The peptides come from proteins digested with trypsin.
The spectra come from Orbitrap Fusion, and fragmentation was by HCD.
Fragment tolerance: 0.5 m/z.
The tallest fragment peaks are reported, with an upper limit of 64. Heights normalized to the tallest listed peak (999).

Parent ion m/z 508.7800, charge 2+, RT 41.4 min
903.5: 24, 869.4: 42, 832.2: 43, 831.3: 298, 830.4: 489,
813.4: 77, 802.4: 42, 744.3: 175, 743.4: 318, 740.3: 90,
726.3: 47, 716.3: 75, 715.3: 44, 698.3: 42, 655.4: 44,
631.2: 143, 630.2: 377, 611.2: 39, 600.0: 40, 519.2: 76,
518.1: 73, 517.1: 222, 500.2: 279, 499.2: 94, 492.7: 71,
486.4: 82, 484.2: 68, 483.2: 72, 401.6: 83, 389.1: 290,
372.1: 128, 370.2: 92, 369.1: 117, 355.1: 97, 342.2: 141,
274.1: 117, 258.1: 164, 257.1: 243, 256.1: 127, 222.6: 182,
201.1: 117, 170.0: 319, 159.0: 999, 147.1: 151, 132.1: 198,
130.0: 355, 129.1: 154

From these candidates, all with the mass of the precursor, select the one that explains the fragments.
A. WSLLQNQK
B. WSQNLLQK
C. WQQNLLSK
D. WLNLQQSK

WSLLQNQK, listed as A. The number of matched b and y ions is 9 for A, 5 for B, 2 for C and 3 for D.

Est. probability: 99%
Ion assignments: 129.1 = y1-H2O; 130.0 = y1-NH3; 147.1 = y1; 256.1 = b2-H2O; 257.1 = y2-H2O; 274.1 = b2; 369.1 = b3-H2O; 372.1 = y3-NH3 or y6 2+; 389.1 = y3; 483.2 = b4-NH3; 517.1 = y4; 518.1 = y4 M+1; 611.2 = b5-NH3; 630.2 = y5; 631.2 = y5 M+1; 726.3 = y6-NH3; 743.4 = y6; 744.3 = y6 M+1; 813.4 = y7-NH3; 830.4 = y7; 831.3 = y7 M+1